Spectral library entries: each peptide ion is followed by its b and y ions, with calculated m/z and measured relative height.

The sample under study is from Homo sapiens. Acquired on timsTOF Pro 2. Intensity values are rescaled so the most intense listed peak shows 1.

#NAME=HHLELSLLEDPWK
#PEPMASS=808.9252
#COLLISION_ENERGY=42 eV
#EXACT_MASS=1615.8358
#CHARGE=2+
275.125|0.93 (b2),
333.192|0.93 (y2),
388.209|1.00 (b3),
430.245|0.98 (y3),
517.252|0.83 (b4),
545.272|0.90 (y4),
630.336|0.84 (b5),
674.314|0.86 (y5),
717.368|0.99 (b6),
787.398|0.85 (y6),
830.452|0.55 (b7),
900.483|0.69 (y7),
943.536|0.59 (b8),
987.515|0.51 (y8),
1072.579|0.90 (b9),
1100.599|0.55 (y9),
1187.605|0.45 (b10),
1229.641|0.39 (y10),
1342.725|0.65 (y11),
1479.784|0.37 (y12)

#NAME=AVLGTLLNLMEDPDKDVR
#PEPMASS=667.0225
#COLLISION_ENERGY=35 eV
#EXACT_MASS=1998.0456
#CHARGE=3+
517.309|0.57 (y4),
632.336|0.44 (y5),
722.859|0.90 (y12^2),
729.389|0.68 (y6),
829.925|0.68 (y14^2),
858.435|0.57 (y15^2),
863.440|1.00 (b16^2),
1104.499|0.40 (y9),
1217.583|0.34 (y10)

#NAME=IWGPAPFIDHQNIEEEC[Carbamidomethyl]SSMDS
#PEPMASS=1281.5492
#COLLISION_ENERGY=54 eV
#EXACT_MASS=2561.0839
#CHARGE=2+
454.245|1.00 (b4),
525.282|0.91 (b5),
686.212|0.90 (y6),
769.403|0.62 (b7),
815.255|0.73 (y7),
944.297|0.96 (y8),
997.514|0.23 (b9),
1073.340|0.52 (y9),
1618.801|0.57 (b14)

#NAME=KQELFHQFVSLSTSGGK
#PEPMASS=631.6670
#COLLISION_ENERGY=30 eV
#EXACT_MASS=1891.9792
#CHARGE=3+
261.156|0.31 (y3),
348.188|0.23 (y4),
386.203|0.25 (b3),
392.211|0.65 (b6^2),
456.240|0.39 (b7^2),
499.287|0.55 (b4),
529.775|0.53 (b8^2),
536.267|0.42 (y6),
579.309|0.68 (b9^2),
622.825|0.31 (b10^2),
646.356|0.65 (b5),
649.352|0.41 (y7),
736.384|1.00 (y8),
754.399|0.50 (y14^2),
783.415|0.42 (b6),
818.920|0.32 (y15^2),
835.452|0.23 (y9),
882.949|0.49 (y16^2),
982.520|0.23 (y10),
1110.579|0.35 (y11)

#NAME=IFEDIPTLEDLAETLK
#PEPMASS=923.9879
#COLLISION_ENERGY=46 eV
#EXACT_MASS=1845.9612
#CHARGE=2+
261.160|0.42 (b2),
361.245|0.16 (y3),
390.202|0.24 (b3),
490.287|0.20 (y4),
505.229|0.87 (b4),
561.324|0.23 (y5),
618.313|0.24 (b5),
674.408|0.37 (y6),
715.366|0.19 (b6),
789.435|0.24 (y7),
816.414|0.26 (b7),
918.478|0.11 (y8),
1031.562|0.15 (y9),
1132.610|0.10 (y10),
1229.662|1.00 (y11),
1342.746|0.05 (y12),
1586.816|0.11 (y14),
1587.779|0.07 (b14)

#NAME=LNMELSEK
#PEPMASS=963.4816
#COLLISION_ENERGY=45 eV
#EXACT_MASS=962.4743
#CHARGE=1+
363.187|0.50 (y3),
476.271|1.00 (y4),
488.217|0.73 (b4),
601.301|0.44 (b5),
688.333|0.34 (b6)

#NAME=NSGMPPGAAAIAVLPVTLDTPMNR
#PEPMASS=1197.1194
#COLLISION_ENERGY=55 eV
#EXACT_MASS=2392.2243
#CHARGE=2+
259.104|0.49 (b3),
390.144|0.69 (b4),
487.197|0.34 (b5),
517.255|0.16 (y4),
618.303|1.00 (y5),
641.271|0.29 (b7),
712.308|0.29 (b8),
733.330|0.59 (y6),
783.345|0.12 (b9),
846.414|0.50 (y7),
854.383|0.21 (b10),
947.461|0.38 (y8),
967.467|0.37 (b11),
1038.504|0.96 (b12),
1046.530|0.28 (y9),
1137.572|0.75 (b13),
1143.583|0.45 (y10),
1250.656|0.34 (b14),
1256.667|0.66 (y11),
1355.735|0.41 (y12),
1426.772|0.26 (y13),
1547.825|0.52 (b17),
1610.893|0.18 (y15)

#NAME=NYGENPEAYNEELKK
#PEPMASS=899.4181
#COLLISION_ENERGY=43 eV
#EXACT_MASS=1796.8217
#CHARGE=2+
278.114|1.00 (b2),
335.135|0.40 (b3),
388.292|0.56 (y3),
464.178|0.31 (b4),
578.221|0.52 (b5),
760.420|0.10 (y6),
804.316|0.31 (b7),
923.483|0.56 (y7),
994.520|0.42 (y8),
1123.563|0.22 (y9),
1220.616|0.38 (y10),
1334.659|0.25 (y11),
1463.701|0.12 (y12),
1520.723|0.32 (y13)